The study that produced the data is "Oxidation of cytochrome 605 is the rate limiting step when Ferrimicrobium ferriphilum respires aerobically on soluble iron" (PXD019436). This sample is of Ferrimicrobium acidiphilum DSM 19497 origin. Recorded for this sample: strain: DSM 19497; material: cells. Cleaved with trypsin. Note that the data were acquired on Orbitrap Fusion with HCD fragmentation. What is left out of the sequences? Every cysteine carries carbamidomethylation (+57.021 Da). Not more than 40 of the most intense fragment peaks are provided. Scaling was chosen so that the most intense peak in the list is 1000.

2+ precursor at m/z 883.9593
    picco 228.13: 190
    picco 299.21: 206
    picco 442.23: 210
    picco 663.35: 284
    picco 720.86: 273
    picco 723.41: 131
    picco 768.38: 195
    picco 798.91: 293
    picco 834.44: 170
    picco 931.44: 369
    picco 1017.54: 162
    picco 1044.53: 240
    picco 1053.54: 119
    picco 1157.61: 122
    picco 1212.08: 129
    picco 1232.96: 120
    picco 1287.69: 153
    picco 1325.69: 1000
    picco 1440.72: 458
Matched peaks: 768.38 -> y6+, 931.44 -> y7+, 1044.53 -> y8+, 1157.61 -> y9+, 1325.69 -> y11+, 663.35 -> y11++, 1440.72 -> y12+, 720.86 -> y12++, 798.91 -> y14++, 834.44 -> y15++, 228.13 -> b3+, 442.23 -> b5+, 723.41 -> b8+
First choice: VAGVDPALIYHYFSSK
ID confidence: 0.99
Modifications: none; Chemical formula: C84H123N19O23; Calculated mass: 1765.9039 Da; Mass error: +0.1 ppm; Cleavages seen: 9 of 15; Protein match: HTH-type transcriptional regulator BetI (betI1, A0A0D8FWT8); Precursor neutral mass: 1765.904 Da